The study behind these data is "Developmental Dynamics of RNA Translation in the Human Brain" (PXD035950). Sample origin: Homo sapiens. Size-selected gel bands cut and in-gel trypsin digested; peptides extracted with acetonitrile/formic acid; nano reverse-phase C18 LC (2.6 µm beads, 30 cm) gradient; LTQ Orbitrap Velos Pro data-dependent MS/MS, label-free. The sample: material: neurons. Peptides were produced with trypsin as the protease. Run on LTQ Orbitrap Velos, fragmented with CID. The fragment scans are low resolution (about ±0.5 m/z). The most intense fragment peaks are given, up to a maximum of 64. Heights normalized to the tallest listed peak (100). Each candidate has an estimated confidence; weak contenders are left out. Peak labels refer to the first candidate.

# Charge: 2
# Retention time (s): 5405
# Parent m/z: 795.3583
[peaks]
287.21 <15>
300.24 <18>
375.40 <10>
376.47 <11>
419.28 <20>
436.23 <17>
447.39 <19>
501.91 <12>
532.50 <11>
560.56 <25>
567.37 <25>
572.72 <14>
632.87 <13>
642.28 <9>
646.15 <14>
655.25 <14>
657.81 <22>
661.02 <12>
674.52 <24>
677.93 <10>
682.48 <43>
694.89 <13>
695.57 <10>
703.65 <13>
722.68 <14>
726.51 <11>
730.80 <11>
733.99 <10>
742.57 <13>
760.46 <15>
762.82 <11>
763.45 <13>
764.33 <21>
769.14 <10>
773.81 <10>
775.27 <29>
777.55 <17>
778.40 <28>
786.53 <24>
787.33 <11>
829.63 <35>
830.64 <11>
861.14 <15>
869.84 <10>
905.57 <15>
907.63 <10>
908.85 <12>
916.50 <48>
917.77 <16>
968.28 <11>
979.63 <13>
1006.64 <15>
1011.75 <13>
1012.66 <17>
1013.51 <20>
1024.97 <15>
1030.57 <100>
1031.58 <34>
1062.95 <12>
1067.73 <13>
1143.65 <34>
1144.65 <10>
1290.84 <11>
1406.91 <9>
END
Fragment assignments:
1030.57	y8
916.50	y7
682.48	y5
829.63	y6
1143.65	y9
1031.58	y8 M+1
560.56	b5
567.37	y4
786.53	precursor-H2O^2
674.52	b6
1013.51	y8-NH3
419.28	y3-NH3 or a4
447.39	b4
300.24	b3
436.23	y3
1006.64	b9-NH3
646.15	y10^2
703.65	y11^2
532.50	a5
830.64	y6 M+1
1290.84	y10
1144.65	y9 M+1
Peptide: IADFLNSFDMSC(+71.04)R
Certainty: confident, 99%
Mods: propionamide on C12
Formula: C68H104N18O22S2
Precursor mass error: +0.4 ppm
Backbone bonds with an ion: 9 of 12
Source protein: Protein BRICK1 (BRK1, Q8WUW1)
Species: Homo sapiens
Precursor neutral mass: 1588.702 Da
Stretches of unproven order: I1-A2, S11-R13